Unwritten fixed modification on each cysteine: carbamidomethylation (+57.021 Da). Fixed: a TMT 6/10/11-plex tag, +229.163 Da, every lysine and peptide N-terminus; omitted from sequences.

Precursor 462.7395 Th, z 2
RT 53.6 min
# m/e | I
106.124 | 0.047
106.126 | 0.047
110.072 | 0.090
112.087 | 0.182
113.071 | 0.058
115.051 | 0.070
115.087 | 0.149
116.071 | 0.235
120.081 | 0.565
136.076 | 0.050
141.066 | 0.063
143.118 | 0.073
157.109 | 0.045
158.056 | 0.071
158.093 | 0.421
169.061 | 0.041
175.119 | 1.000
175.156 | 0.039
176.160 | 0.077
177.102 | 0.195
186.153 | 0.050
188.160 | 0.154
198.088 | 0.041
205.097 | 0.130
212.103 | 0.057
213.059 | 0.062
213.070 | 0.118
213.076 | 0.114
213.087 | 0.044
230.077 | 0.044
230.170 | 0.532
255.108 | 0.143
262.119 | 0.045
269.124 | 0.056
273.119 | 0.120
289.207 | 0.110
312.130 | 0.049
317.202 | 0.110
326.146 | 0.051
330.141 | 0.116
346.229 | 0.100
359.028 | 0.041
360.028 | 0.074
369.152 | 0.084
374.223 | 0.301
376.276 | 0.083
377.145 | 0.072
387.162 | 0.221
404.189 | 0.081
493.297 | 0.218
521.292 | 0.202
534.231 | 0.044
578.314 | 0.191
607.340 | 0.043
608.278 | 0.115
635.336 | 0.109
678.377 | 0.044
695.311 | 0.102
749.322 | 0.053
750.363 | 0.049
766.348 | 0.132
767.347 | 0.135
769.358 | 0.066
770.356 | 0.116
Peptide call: SGFGGDR (prob. 0.99)
Mods: only the fixed ones
Molecular formula: C36[13C]4H62N11[15N]O13
Calculated mass: 923.4664 Da
Error: -2.1 ppm
Neutral mass: 923.464 Da
Stretches of unproven order: none
Ion assignments: [(175.119, "y1"), (404.189, "y4"), (608.278, "y6"), (317.202, "b1"), (374.223, "b2"), (521.292, "b3"), (578.314, "b4"), (635.336, "b5"), (750.363, "b6"), (157.109, "y1-H2O"), (158.093, "y1-NH3"), (273.119, "y2-NH3"), (330.141, "y3-NH3"), (387.162, "y4-NH3"), (534.231, "y5-NH3"), (289.207, "a1"), (346.229, "a2"), (493.297, "a3"), (607.340, "a5"), (115.051, "internal GG"), (177.102, "internal GF-CO"), (205.097, "internal GF"), (230.077, "internal GGD"), (262.119, "internal GFG"), (377.145, "internal FGGD"), (112.087, "imm(R-NH3)"), (120.081, "imm(F)"), (230.170, "intact tag")]

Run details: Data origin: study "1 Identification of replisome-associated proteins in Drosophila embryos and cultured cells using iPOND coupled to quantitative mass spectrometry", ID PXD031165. The sample derives from Drosophila melanogaster. Recorded for this sample: material: whole embryos; time: 3-5 h after egg laying (post-MZT); extract: iPOND streptavidin pull-down of EdU-labelled nascent chromatin; multiplexed conditions: EdU pulse and thymidine chase replicates. The protein sample was treated with trypsin for digestion. Peptides were fragmented with HCD.